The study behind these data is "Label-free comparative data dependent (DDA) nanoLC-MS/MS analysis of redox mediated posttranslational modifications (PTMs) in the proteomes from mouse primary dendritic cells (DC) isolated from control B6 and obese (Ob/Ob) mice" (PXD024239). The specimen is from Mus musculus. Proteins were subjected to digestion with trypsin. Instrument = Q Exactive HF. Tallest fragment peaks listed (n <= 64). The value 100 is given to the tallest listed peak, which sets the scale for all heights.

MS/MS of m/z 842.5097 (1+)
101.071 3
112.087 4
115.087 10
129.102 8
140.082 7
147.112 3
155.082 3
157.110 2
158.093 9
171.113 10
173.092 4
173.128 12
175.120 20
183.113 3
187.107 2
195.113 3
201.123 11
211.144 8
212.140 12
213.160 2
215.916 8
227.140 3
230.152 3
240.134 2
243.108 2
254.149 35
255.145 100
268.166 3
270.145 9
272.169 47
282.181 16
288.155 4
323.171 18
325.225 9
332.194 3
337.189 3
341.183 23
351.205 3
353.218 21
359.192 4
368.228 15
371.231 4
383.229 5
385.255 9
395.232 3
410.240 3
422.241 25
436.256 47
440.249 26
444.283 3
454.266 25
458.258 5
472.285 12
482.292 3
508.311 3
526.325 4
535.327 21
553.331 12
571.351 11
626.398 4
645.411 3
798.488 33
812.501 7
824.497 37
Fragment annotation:
- 175.120: y(1)+ +R
- 272.169: y(2)+ +P
- 385.255: y(3)+ +L
- 472.285: y(4)+ +S
- 171.113: b(2)+ +VA
- 371.231: b(4)+ +TV
- 458.258: b(5)+ +S
- 571.351: b(6)+ +L
- 157.110: y(1)-H2O+
- 353.218: b(4)-H2O+
- 440.249: b(5)-H2O+
- 553.331: b(6)-H2O+
- 824.497: prec-H2O+
- 270.145: internal TVS-H2O
- 288.155: internal TVS
- 359.192: internal ATVS
- 112.087: immonium R-NH3
Assignment: VATVSLPR 98%
Modifications: none | Molecular formula: C37H67N11O11 | Monoisotopic mass: 841.5022 Da | Explained intensity: 31% | Backbone bonds with an ion: 5 of 7 | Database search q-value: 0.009 | Taxon: Sus scrofa | Observed mass: 841.502 Da